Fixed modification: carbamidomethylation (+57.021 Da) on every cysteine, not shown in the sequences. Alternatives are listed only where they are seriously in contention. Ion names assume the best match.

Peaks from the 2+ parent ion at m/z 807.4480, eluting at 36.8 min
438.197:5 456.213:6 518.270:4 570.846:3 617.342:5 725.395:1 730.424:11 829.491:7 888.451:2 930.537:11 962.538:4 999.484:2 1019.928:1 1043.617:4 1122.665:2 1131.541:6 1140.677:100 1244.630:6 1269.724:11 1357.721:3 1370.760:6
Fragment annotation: y6 at 518.270, y7 +V at 617.342, y8 +L at 730.424, y9 +V at 829.491, y10 +T at 930.537, y11 +L at 1043.617, y12 +P at 1140.677, y12²⁺ at 570.846, y13 +E at 1269.724, y14 +T at 1370.760, y12-H2O at 1122.665, b5-H2O at 456.213
Peptide: AATTEPLTVLVTGAGGR (99%)
Monoisotopic mass: 1612.8784 Da | Mass error: +1.9 ppm | Share of listed intensity explained: 85% | Cleavages seen: 9 of 16 | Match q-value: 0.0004 | Peptide ends: one end was not made by the enzyme | Residues whose order the peaks leave open: A1-T3, T12-R17

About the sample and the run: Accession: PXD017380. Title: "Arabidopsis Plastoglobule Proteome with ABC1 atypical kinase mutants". Species: Arabidopsis thaliana. The sample: strain: Col-0; time: 2.5 weeks growth; medium: soil, 16 hour photoperiod. For digestion, trypsin was used. Instrument | Q Exactive.